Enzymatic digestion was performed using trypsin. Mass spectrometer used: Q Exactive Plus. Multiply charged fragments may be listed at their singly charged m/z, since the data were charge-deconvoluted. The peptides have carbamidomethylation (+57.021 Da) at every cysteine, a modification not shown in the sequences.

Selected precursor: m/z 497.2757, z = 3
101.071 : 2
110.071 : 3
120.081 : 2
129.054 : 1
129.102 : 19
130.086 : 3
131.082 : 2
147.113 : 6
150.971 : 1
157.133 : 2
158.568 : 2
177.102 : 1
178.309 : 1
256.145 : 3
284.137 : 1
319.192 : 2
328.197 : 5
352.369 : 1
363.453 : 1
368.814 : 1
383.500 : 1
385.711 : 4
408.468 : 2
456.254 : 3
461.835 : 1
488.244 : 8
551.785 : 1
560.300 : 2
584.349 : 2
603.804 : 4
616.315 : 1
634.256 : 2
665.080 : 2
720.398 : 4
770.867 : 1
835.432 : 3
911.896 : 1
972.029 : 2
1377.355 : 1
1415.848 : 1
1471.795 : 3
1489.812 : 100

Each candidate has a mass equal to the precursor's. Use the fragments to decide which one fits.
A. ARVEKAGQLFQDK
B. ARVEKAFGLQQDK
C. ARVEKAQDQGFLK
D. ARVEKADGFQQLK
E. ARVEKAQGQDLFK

The answer is D, ARVEKADGFQQLK. Matched ions (b and y): 5 for A, 5 for B, 5 for C, 8 for D and 5 for E.

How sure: near certain
Fragment assignments:
147.113 y1 +K
720.398 y6
835.432 y7 +D
456.254 b4
584.349 b5 +K
328.197 b6++ +A
385.711 b7++ +D
551.785 b10++ +GFQ
129.102 y1-H2O
130.086 y1-NH3
319.192 b6-H2O++
1489.812 p
101.071 imm(Q)
120.081 imm(F)